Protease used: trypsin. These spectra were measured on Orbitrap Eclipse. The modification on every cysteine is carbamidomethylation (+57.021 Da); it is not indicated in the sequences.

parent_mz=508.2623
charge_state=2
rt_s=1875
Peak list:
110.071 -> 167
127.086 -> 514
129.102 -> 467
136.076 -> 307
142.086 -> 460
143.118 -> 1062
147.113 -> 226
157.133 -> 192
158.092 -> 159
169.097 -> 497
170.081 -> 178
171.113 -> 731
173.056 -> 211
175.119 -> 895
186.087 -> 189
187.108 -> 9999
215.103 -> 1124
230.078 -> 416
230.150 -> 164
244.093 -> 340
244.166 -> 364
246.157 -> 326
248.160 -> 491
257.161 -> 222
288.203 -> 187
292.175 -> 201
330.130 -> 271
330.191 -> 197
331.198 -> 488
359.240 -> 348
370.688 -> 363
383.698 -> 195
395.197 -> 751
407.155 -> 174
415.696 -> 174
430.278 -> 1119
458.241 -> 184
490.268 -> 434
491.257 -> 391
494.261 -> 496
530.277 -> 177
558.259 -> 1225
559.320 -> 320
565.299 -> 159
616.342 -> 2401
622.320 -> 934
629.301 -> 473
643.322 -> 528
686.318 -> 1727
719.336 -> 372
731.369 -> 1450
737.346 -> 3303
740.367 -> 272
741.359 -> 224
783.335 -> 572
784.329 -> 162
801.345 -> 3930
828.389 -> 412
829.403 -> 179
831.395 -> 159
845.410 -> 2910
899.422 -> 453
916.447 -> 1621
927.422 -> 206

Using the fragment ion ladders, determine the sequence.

The uncharged mass of the precursor at m/z 508.2623 (2+) is 1014.510 Da.

Starting from water plus a proton (19.018), the y series reads from the C-terminus:
y1 175.119: +156.101 = R
y2 246.157: +71.038 = A
y3 359.240: +113.083 = L/I
y4 430.278: +71.038 = A
y5 559.320: +129.042 = E
y6 616.342: +57.022 = G
y7 731.369: +115.027 = D
y8 845.410: +114.041 = N
y9 916.447: +71.037 = A
Whole peptide (MH+) minus the last y ion: 99.07 = V

Sequence matched: VANDGEALAR (theoretical mass 1014.509 Da). Note that the steps do not separate L from I.

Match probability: 99%
Identified fragments: y8 845.410, y6 616.342, y9 916.447, y7 731.369, y4 430.278, a2 143.118, y1 175.119, b2 171.113, y9-17 899.422, y8-17 828.389, y3 359.240, y2 246.157, y5 559.320, a3 257.161, y1-17 158.092
Looks chimeric with: DVDGAYM[+15.9949]TK/2 at m/z 508.22, with y1 147.113, b2 215.103, y2 248.160, b3 330.130, y3 395.197, y4 558.259, y5 629.301, y6 686.318, y7 801.345